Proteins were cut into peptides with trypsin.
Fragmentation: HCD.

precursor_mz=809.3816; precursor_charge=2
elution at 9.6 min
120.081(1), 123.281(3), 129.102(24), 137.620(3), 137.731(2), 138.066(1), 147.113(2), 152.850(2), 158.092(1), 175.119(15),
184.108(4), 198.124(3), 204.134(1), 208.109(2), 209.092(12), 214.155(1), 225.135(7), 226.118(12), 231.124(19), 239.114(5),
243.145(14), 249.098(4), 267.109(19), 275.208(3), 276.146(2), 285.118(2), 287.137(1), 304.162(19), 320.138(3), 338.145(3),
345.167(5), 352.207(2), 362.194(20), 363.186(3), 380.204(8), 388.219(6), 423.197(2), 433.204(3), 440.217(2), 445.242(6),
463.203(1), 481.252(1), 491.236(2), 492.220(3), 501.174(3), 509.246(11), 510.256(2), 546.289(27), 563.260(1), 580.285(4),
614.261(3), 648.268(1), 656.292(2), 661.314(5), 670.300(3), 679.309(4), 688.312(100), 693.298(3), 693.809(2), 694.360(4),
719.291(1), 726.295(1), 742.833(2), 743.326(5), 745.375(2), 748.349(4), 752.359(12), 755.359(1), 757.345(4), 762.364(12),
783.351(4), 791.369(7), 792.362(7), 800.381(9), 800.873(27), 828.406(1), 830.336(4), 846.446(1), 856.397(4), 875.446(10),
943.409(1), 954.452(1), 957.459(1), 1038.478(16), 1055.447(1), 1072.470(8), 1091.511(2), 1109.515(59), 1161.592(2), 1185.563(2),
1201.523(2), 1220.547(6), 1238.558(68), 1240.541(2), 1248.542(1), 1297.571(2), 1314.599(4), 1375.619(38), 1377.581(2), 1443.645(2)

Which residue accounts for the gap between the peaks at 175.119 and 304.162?
With a residue mass of 129.043, glutamate (E) matches the gap of 129.043.

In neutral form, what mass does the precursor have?
1616.749 Da. Working: subtract the proton mass 1.00728 from the m/z, then multiply by 2.

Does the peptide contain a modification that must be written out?
Yep: dioxidation on M6.

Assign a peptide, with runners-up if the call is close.
NKHEAM[Dioxidation]ITDLEER [highly likely]

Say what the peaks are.
158.092: y1-NH3 | 175.119: y1 | 225.135: b2-H2O | 226.118: b2-NH3 | 239.114: internal HE-CO | 243.145: b2 | 249.098: internal HE-H2O | 267.109: internal HE | 287.137: y2-NH3 | 304.162: y2 | 320.138: internal HEA-H2O | 338.145: internal HEA | 352.207: a3 | 362.194: b3-H2O | 380.204: b3 | 433.204: y3 | 481.252: a4 | 491.236: b4-H2O | 492.220: b4-NH3 | 501.174: internal HEAM[Dioxidation] | 509.246: b4 | 546.289: y4 | 563.260: b5-NH3 | 580.285: b5 | 661.314: y5 | 679.309: y11-H2O(2+) | 688.312: y11(2+) | 726.295: b6-NH3 | 752.359: y12(2+) | 762.364: y6 | 800.381: prec-H2O(2+) | 800.873: prec-NH3(2+) | 828.406: a7 | 856.397: b7 | 875.446: y7 | 1038.478: y8 | 1055.447: b9-NH3 | 1072.470: b9 | 1091.511: y9-H2O | 1109.515: y9 | 1185.563: b10 | 1220.547: y10-H2O | 1238.558: y10 | 1297.571: b11-NH3 | 1314.599: b11 | 1375.619: y11 | 1443.645: b12